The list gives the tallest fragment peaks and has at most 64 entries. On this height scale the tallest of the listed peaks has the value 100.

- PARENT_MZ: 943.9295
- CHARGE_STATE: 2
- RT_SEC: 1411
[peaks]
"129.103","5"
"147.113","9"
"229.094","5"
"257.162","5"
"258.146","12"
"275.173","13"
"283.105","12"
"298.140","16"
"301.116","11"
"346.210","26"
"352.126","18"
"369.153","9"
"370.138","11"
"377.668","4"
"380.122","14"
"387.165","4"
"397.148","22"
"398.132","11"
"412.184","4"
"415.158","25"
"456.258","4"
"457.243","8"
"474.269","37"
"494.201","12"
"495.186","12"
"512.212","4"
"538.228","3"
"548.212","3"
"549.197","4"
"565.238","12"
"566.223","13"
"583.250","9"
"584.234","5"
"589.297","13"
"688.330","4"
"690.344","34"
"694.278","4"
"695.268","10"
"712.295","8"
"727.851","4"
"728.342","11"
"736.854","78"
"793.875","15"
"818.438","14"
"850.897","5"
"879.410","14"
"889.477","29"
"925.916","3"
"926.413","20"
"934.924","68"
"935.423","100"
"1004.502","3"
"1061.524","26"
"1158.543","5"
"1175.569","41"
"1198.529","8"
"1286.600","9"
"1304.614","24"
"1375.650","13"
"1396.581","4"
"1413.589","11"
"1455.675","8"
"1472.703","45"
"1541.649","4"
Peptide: EGNNPAENGDAKTDQAQK - 99%
Theoretical neutral mass: 1885.8402 Da
Error: +2.2 ppm
Bond coverage: 17 of 17
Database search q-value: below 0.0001
Protein match: Non-histone chromosomal protein HMG-17 (HMGN2, P05204)
Protein positions: 65-82
Organism: Homo sapiens
Precursor neutral mass: 1885.844 Da
Order not fixed by the main ion series: none
Annotated peaks: 129.103: y_1-H2O, 147.113: y_1, 229.094: int NN, 257.162: y_2-H2O, 258.146: y_2-NH3, 275.173: y_2, 283.105: b_3-H2O, 298.140: int PAE, 301.116: b_3, 346.210: y_3, 387.165: a_4, 397.148: b_4-H2O, 398.132: b_4-NH3, 412.184: int NPAE, 415.158: b_4, 456.258: y_4-H2O, 457.243: y_4-NH3, 474.269: y_4, 494.201: b_5-H2O, 495.186: b_5-NH3, 512.212: b_5, 565.238: b_6-H2O, 566.223: b_6-NH3, 583.250: b_6, 584.234: int PAENGD, 589.297: y_5, 688.330: y_13²⁺, 690.344: y_6, 694.278: b_7-H2O, 695.268: b_7-NH3, 712.295: b_7, 727.851: y_14-H2O²⁺, 728.342: y_14-NH3²⁺, 736.854: y_14²⁺, 793.875: y_15²⁺, 818.438: y_7, 850.897: y_16²⁺, 879.410: y_17²⁺, 889.477: y_8, 934.924: precursor-H2O²⁺, 935.423: precursor-NH3²⁺, 1004.502: y_9, 1061.524: y_10, 1158.543: y_11-NH3, 1175.569: y_11, 1286.600: y_12-H2O, 1304.614: y_12, 1375.650: y_13, 1413.589: b_14, 1455.675: y_14-NH3, 1472.703: y_14, 1541.649: b_15

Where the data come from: The sample was taken from Homo sapiens. Experimental condition: strain: A375 melanoma cell line; material: cells; extract: streptavidin enrichment of biotinylated proteins. The protease used was trypsin. Fragmentation by HCD; spectra measured on Q Exactive.